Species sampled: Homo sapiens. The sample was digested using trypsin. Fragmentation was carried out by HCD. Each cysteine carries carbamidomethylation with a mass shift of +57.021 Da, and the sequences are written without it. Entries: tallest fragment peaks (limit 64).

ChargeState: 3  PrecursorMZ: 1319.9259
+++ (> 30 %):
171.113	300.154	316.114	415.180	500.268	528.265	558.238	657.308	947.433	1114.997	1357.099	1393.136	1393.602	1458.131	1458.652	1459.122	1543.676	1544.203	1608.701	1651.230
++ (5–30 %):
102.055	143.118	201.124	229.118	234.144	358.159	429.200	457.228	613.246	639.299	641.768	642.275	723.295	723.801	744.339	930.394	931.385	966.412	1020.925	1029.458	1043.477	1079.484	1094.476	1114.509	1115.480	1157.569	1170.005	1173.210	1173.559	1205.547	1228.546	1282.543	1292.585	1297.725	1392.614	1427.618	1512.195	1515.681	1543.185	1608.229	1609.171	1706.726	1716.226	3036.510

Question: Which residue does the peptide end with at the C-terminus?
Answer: Lysine, symbol K.

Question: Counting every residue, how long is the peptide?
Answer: Residue count: 35.

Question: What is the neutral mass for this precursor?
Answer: Evaluating 3 × (m/z − 1.00728) gives 3956.756 Da.

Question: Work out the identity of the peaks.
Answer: y2 +SK at 234.144, y8 at 947.433, y9 +M[Oxidation] at 1094.476, y11 +GM at 1282.543, y11++ at 641.768, y12++ +Y at 723.295, y17++ at 1029.458, y19++ +AV at 1114.509, y22++ +EVQ at 1292.585, y23++ +E at 1357.099, y24++ +A at 1392.614, y25++ +M at 1458.131, y27++ +GL at 1543.185, y29++ +SE at 1651.230, b2 +VA at 171.113, b3 +E at 300.154, b4 +D at 415.180, b5 +L at 528.265, b6 +E at 657.308, b7 +S at 744.339, b9 +EG at 930.394, b10 +L at 1043.477, y12-H2O at 1427.618, y17-NH3++ at 1020.925, y20-NH3++ at 1170.005, y30-H2O++ at 1706.726, b6-H2O at 639.299, a2 at 143.118, a5 at 500.268, AED internal at 316.114, EDL internal at 358.159, immonium E at 102.055, y11++ 13C at 642.275, y12++ 13C at 723.801

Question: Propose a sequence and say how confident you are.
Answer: VAEDLESEGLMAEEVQAVQQQEVYGMM[Oxidation]PRDETDSK
Confidence in the match: high, 90%
Close rivals: VAEDLESEGLMAEEVQAVQQQEVYGM[Oxidation]MPRDETDSK (very low, 10%)
Too few site-determining ions to place the modification firmly.

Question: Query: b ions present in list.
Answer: b2, b3, b4, b5, b6, b7, b9 and b10.

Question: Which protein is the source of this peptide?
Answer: Spectrin alpha chain, non-erythrocytic 1 (SPTAN1, Q13813), residues 1153 to 1187.

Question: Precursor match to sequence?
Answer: From the calculated m/z, 1319.9273, an error of -1.1 ppm follows.